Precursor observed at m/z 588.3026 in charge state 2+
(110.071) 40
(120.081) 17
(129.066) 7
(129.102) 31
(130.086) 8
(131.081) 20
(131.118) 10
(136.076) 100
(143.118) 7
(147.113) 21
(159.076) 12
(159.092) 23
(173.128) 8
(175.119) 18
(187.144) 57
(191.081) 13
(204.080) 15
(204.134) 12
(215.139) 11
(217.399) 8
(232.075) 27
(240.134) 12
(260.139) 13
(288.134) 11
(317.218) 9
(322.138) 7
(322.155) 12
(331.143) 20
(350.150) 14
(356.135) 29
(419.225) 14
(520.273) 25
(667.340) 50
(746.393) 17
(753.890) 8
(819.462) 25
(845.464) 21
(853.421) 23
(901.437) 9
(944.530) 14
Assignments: 175.12: y1 +R, 746.39: y6, 845.46: y7 +V, 944.53: y8 +V, 232.08: b2 +C[+57.0215]A, 331.14: b3 +V, 204.08: a2, 120.08: Imm-F
Peptide candidates: {"C[+57.0215]AVVNFPNVR": 0.90}
Modified residues: carbamidomethylation on C1
Formula: C51H82N16O14S
Theoretical neutral mass: 1174.5917 Da
Share of listed intensity explained: 19%

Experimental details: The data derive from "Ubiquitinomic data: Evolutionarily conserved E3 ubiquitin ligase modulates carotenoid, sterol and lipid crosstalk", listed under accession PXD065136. Material from Phaffia rhodozyma was analysed. Conditions of this sample: strain: CBS 6938; material: cells; time: 12 h culture; extract: K-ε-GG ubiquitin remnant peptide enrichment. Proteins were digested with trypsin. Run on Q Exactive HF-X, fragmented with HCD.